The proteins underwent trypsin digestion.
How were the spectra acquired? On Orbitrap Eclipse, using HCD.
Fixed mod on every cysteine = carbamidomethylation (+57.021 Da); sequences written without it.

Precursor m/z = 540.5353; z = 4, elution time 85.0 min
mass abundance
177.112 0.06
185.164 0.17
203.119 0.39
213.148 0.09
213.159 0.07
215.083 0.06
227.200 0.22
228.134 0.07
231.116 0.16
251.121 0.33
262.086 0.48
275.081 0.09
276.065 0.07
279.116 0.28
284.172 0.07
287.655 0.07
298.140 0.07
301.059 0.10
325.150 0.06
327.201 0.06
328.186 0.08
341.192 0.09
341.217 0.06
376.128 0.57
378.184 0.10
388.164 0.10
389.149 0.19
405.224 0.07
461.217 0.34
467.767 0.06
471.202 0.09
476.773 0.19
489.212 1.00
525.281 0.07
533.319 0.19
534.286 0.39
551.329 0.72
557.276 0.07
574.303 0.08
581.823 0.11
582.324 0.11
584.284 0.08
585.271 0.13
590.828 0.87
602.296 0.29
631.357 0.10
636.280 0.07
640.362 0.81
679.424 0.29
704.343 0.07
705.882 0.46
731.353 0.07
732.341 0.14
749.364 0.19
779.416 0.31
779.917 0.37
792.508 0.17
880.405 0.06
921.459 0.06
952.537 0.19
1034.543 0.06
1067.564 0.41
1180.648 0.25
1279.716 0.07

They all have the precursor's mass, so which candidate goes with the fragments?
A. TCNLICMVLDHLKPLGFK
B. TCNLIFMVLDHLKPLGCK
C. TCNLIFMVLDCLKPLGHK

C - TCNLIFMVLDCLKPLGHK. b and y ions matched in the spectrum: 5 for A, 18 for B and 21 for C.

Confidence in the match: high
Explained peaks: 284.172 y2, 341.192 y3, 551.329 y5, 679.424 y6, 792.508 y7, 952.537 y8, 476.773 y8(2+), 1067.564 y9, 534.286 y9(2+), 1180.648 y10, 590.828 y10(2+), 1279.716 y11, 640.362 y11(2+), 705.882 y12(2+), 779.416 y13(2+), 262.086 b2, 376.128 b3, 489.212 b4, 602.296 b5, 749.364 b6, 880.405 b7, 525.281 y9-18(2+), 581.823 y10-18(2+), 631.357 y11-18(2+), 471.202 b4-18, 584.284 b5-18, 585.271 b5-17, 731.353 b6-18, 732.341 b6-17, 461.217 a4, 574.303 a5, 185.164 internal-VL-28, 203.119 internal-MV-28, 213.159 internal-VL, 228.134 internal-NL, 231.116 internal-MV, 251.121 internal-FM-28, 275.081 internal-CN, 276.065 internal-DC, 279.116 internal-FM, 328.186 internal-VLD, 341.217 internal-NLI, 378.184 internal-FMV, 388.164 internal-CNL, 389.149 internal-LDC, 405.224 internal-PLGH, 582.324 y10-18(2+)+i, 779.917 y13(2+)+i